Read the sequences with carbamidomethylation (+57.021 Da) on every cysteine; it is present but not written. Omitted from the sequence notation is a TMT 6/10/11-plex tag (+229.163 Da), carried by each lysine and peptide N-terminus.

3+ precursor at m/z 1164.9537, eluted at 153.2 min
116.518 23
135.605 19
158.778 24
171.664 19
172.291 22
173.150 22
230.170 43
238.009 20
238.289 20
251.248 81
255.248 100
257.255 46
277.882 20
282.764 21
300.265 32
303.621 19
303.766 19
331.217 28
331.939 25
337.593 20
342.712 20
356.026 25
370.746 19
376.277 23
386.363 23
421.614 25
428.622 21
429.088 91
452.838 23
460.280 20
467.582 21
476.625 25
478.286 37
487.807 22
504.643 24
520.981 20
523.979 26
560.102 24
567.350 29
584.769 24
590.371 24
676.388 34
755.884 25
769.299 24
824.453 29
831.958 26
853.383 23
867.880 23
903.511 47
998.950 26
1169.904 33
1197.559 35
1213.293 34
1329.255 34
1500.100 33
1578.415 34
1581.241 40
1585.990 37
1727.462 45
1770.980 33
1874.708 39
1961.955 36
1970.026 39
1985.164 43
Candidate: TFPTINPSTGEVICQVAEADKADVDK
Match confidence: 0.90
Other possibilities: n/a
Modified residues: only the fixed ones; Chemical formula: C144[13C]12H253N34[15N]3O50S; Calculated mass: 3491.8426 Da; Error: -1.0 ppm; Matched intensity: 15%; Bond coverage: 7 of 25; Protein's organism: Cyprinodon variegatus; Order taken from the database: P3-T4, I5-N6, P7-D20, K21-D23, V24-D25
Marked peaks: {"376.277": "y1", "590.371": "y3", "567.350": "y6^2", "331.217": "b1", "478.286": "b2", "676.388": "b4", "903.511": "b6", "460.280": "b2-18", "230.170": "tag ion"}

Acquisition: Sample from Cyprinodon variegatus. Digestion was done with trypsin. The instrument in this experiment was LTQ Orbitrap Elite.